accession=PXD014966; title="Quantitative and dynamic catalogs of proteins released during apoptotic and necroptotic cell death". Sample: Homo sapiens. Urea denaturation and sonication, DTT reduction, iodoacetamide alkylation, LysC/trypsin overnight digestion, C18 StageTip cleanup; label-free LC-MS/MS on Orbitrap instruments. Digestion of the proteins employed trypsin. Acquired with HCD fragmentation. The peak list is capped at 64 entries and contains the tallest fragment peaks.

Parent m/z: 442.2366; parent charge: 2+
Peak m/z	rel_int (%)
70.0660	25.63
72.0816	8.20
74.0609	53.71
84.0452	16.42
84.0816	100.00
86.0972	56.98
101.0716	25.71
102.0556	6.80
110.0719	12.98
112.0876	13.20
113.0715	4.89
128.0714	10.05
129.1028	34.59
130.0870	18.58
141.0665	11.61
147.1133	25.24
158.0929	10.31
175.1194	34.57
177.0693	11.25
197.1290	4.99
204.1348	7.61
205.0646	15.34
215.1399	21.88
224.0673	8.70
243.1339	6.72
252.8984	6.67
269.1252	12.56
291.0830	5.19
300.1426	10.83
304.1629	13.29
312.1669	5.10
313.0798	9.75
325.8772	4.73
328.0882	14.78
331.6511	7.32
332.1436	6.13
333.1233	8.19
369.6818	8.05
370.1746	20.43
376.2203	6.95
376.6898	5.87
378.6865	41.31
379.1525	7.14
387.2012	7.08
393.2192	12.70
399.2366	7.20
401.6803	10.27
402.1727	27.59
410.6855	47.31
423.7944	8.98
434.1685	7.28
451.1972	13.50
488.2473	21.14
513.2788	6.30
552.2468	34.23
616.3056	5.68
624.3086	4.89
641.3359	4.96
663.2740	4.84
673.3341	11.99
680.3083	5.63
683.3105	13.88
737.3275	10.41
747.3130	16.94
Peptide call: LEQHTQK 98%
Calculated monoisotopic mass: 882.4559 Da; Error: +3.1 ppm; Matched intensity: 40%; Bonds covered: 4 of 6; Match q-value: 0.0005; Taxon: Homo sapiens; Order taken from the database: L1-E2, T5-Q6
Annotated peaks: immonium T (74.0609) | immonium E-H2O (84.0452) | immonium K-NH3 (84.0816) | immonium L/I (86.0972) | immonium Q (101.0716) | immonium E (102.0556) | immonium H (110.0719) | y1-H2O (129.1028) | y1-NH3 (130.0870) | y1 (147.1133) | a2 (215.1399) | b2 (243.1339) | y5-H2O²⁺ (312.1669) | y3 (376.2203) | y6-H2O²⁺ (376.6898) | y4 (513.2788) | y5-NH3 (624.3086) | y5 (641.3359)
Further peaks fit a co-eluting peptide: M(+15.99)GQTM(+15.99)ER/2 at m/z 442.68, with y1 (175.1194) | b2 (205.0646) | y2 (304.1629) | b3 (333.1233) | b4 (434.1685) | y3 (451.1972) | y4 (552.2468) | y5 (680.3083) | y6 (737.3275)